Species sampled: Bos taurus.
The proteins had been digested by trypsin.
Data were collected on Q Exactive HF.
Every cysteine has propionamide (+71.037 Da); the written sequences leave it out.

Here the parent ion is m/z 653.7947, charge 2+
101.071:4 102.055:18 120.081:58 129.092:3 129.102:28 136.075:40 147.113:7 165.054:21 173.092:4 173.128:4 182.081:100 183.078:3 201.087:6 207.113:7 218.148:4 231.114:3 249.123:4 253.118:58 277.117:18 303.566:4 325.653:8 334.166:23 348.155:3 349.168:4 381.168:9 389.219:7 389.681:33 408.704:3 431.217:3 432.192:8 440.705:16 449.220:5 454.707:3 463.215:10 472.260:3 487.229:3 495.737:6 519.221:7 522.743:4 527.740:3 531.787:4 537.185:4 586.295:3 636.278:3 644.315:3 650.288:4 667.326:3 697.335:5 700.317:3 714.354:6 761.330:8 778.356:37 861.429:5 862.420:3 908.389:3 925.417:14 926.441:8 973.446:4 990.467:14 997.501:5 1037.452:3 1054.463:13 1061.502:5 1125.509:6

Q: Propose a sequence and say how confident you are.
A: KLM(+15.99)M(+15.99)NQFEAY
Probability: 99%

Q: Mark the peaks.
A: 101.071: Imm-Q | 102.055: Imm-E | 120.081: Imm-F | 136.075: Imm-Y | 173.092: internal EA-CO | 182.081: y1 | 201.087: internal EA | 249.123: internal FE-CO | 253.118: y2 | 277.117: internal FE | 325.653: b5++ | 348.155: internal FEA | 381.168: b6-NH3++ | 389.219: b3 | 389.681: b6++ | 454.707: b7-NH3++ | 463.215: b7++ | 472.260: b4-CH4SO | 519.221: b4-NH3 | 527.740: b8++ | 586.295: b5-CH4SO | 714.354: b6-CH4SO | 761.330: b6-NH3 | 778.356: b6 | 861.429: b7-CH4SO | 908.389: b7-NH3 | 925.417: b7 | 990.467: b8-CH4SO | 1037.452: b8-NH3 | 1054.463: b8 | 1061.502: b9-CH4SO | 1125.509: b9

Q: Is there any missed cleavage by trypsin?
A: 1 left uncut: after K1.

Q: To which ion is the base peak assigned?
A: Ion y1 is the peak at m/z 182.081: the last residue (Y), charge 1+.

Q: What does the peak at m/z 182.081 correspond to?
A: At m/z 182.081: y1, corresponding to the last residue (Y), charge 1+.